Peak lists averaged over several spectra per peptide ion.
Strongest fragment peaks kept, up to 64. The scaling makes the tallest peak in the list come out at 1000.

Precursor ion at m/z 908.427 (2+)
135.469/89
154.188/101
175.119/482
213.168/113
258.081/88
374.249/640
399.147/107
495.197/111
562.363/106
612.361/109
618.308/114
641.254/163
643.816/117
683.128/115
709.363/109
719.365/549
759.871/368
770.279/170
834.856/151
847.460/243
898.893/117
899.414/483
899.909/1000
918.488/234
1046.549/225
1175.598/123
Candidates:
1) Q[Gln->pyro-Glu]ADTNQEQAKTEDAKR (99%)
Modifications: cyclisation to pyroglutamate on Q1; Theoretical neutral mass: 1814.8395 Da; Share of listed intensity explained: 82%; Order not fixed by the main ion series: Q1-D3, N5-Q6, E12-D13, A14-K15
Fragment assignments:
  175.119 y1
  374.249 y3
  618.308 y5
  719.365 y6
  847.460 y7
  918.488 y8
  1046.549 y9
  1175.598 y10
  709.363 y12++
  759.871 y13++
  399.147 b4
  641.254 b6
  770.279 b7
  643.816 y11-NH3++
  899.414 precursor-H2O++
  899.909 precursor-NH3++

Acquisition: This one is from Escherichia coli. MS/MS fragmentation: HCD.